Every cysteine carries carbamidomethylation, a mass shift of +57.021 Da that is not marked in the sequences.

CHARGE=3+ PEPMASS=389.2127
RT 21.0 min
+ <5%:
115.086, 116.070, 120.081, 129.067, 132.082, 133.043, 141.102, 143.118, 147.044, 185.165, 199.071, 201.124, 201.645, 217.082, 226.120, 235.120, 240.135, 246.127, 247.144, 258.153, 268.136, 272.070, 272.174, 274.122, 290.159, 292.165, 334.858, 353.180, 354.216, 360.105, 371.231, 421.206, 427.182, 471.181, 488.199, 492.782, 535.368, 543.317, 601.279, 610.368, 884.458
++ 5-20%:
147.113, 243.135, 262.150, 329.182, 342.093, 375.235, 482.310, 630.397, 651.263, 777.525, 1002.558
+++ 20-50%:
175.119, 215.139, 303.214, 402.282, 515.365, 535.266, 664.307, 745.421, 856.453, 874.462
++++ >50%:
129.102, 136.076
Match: YKEDDLVKR, 0.99
Modified residues: none
Molecular formula: C51H84N14O17
Error: +2.0 ppm
Matched intensity: 53%
Backbone bonds with an ion: 8 of 8
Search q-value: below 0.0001
From protein: Mechanosensitive cation channel TMEM63B (TMEM63B, Q5T3F8)
Residues: 232-240
Taxon: Homo sapiens
Residues whose order the peaks leave open: none
Assigned peaks: 175.119 y1, 303.214 y2, 402.282 y3, 201.645 y3^2, 515.365 y4, 630.397 y5, 745.421 y6, 874.462 y7, 1002.558 y8, 334.858 y8^3, 292.165 b2, 421.206 b3, 651.263 b5, 856.453 y7-H2O, 492.782 y8-H2O^2, 342.093 internal EDD-H2O, 360.105 internal EDD, 488.199 internal KEDD, 136.076 immonium Y

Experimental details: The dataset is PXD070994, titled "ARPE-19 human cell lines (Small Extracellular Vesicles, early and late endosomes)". Species of origin: Homo sapiens. Conditions of this sample: strain: ARPE-19; material: late endosomes; genotype: wild type. Enzymatic digestion was performed using trypsin. Mass spectrometer: Q Exactive HF.